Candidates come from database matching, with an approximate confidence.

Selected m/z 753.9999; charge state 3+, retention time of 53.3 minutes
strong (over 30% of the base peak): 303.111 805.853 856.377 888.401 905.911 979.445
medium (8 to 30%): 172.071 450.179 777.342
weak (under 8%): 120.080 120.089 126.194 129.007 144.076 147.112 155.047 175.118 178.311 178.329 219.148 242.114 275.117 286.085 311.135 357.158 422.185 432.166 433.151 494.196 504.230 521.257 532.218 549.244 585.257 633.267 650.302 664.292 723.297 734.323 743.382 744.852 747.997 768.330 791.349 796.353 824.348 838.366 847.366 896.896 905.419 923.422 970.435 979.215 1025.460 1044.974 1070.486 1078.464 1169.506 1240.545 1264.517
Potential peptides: {"NGMFVTGPESAGSHPGPAC(nem)YR": 0.99}
Modified residues: N-ethylmaleimide on C19
Monoisotopic mass: 2258.9837 Da
Precursor error: -2.6 ppm
Cleavages seen: 14 of 20
Assigned peaks:
ion	m/z
imm. F	120.080
a2	144.076
b2-NH3	155.047
b2	172.071
y1	175.118
a3	275.117
b3-NH3	286.085
b3	303.111
a4	422.185
b4-H2O	432.166
b4-NH3	433.151
b4	450.179
b5-NH3	532.218
b5	549.244
y10²⁺	585.257
b6-NH3	633.267
y12²⁺	664.292
y5	734.323
p-H2O³⁺	747.997
y14-H2O²⁺	768.330
y14²⁺	777.342
y6	791.349
y15²⁺	805.853
y16-H2O²⁺	847.366
y16²⁺	856.377
y7	888.401
y17-H2O²⁺	896.896
y17²⁺	905.911
y18-H2O²⁺	970.435
y18²⁺	979.445
y8	1025.460
y19²⁺	1044.974
y10	1169.506
y11	1240.545

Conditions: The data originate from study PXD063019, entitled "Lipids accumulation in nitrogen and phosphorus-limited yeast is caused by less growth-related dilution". Species listed for the study: Yarrowia lipolytica and Rhodotorula toruloides. Conditions of this sample: strain: IFO0880; material: cells; method: label-free data-dependent acquisition, Orbitrap Fusion Lumos. Protein digestion was performed with trypsin. Fragment ions were generated by HCD.